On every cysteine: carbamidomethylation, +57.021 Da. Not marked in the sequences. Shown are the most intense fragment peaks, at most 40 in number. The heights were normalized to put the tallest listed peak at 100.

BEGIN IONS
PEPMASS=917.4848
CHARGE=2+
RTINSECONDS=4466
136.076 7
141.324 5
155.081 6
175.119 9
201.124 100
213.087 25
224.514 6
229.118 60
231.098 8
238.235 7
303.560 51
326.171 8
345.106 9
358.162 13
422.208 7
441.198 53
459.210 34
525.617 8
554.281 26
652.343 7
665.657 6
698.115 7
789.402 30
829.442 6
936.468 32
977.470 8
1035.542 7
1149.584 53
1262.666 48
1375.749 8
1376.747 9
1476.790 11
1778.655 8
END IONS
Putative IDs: {"DIETIINVFHQYSVR": "more likely than not", "DLETIINVFHQYSVR": "less likely"}
Neutral mass: 1832.955 Da
Fragment assignments for the leading candidate:
136.076,imm Y
175.119,y1+
201.124,a2+
213.087,int(ET-H2O)
229.118,b2+
231.098,int(ET)
358.162,b3+
441.198,b4-H2O+
459.210,b4+
554.281,b5-H2O+
652.343,y5+
789.402,y6+
936.468,y7+
1035.542,y8+
1149.584,y9+
1262.666,y10+
1375.749,y11+
1376.747,y11+ isotope
1476.790,y12+

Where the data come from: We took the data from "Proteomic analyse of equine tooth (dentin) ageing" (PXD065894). The sample was obtained from Equus caballus. Sample conditions: material: dentin. The sample was digested using trypsin. The spectra were recorded on Q Exactive HF.